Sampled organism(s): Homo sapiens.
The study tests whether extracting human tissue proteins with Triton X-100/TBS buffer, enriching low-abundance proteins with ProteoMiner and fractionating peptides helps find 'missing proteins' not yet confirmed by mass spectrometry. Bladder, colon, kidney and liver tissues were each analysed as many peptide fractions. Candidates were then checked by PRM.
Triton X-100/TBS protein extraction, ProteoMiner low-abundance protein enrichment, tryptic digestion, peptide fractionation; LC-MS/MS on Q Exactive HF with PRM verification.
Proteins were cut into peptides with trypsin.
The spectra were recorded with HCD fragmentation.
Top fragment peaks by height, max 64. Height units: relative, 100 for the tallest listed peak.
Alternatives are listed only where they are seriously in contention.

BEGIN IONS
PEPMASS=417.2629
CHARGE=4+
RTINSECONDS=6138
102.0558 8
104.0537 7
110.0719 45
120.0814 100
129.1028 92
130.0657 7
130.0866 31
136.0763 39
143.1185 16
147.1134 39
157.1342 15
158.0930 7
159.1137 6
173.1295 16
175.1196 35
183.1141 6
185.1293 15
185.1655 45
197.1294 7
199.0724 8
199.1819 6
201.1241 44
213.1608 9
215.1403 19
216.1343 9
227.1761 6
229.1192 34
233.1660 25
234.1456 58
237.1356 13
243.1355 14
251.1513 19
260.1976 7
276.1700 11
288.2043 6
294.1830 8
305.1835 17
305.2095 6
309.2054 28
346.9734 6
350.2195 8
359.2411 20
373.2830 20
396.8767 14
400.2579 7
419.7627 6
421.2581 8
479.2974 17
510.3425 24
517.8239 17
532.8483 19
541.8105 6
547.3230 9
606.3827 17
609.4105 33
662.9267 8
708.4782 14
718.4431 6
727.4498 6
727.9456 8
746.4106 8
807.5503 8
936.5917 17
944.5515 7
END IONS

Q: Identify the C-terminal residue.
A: That is lysine (K).

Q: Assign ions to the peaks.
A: 102.0558: imm E, 110.0719: imm H, 120.0814: imm F, 129.1028: y1-H2O, 130.0866: y1-NH3, 147.1134: y1, 185.1655: a2, 213.1608: b2, 260.1976: y2, 305.2095: y5^2+, 350.2195: internal VHL, 373.2830: y3, 510.3425: y4, 532.8483: y9^2+, 606.3827: y10^2+, 609.4105: y5, 662.9267: y11^2+, 708.4782: y6, 718.4431: y12-H2O^2+, 727.4498: y12^2+, 727.9456: y12^2+ isotope, 807.5503: y7, 936.5917: y8

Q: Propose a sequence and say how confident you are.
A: IVELFKEVVVHLLK
Conf.: 99%